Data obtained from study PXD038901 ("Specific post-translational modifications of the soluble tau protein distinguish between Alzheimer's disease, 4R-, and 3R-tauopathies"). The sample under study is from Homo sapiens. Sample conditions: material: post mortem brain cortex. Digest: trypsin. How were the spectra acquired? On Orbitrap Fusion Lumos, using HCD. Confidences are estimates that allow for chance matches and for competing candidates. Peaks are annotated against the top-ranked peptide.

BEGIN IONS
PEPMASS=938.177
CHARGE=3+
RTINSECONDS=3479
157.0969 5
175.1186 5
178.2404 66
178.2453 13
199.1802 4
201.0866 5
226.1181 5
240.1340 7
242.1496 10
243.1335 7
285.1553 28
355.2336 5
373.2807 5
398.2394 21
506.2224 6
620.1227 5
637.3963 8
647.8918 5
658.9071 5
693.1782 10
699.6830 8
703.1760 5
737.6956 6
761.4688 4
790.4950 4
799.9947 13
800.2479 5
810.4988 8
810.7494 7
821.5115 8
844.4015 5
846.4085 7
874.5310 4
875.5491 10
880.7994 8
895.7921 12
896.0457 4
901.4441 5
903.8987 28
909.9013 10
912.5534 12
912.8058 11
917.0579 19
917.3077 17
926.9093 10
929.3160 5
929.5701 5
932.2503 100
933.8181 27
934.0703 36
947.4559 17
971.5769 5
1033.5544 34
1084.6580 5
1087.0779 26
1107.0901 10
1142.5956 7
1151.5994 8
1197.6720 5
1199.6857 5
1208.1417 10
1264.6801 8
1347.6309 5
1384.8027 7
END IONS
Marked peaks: b2 (285.1553), y18++ (1087.0779), b3 (398.2394), y20++ (1208.1417), y21++ (1264.6801), y19++ (1151.5994), y19-H2O++ (1142.5956), y12 (1384.8027), y10 (1199.6857), b1 (157.0969), y8 (971.5769), y9 (1084.6580), y3 (373.2807)
Possible peptides:
1) [Carbamyl]-LQLLEPFDKWDGKDLEDLQILIK (prob. 0.35)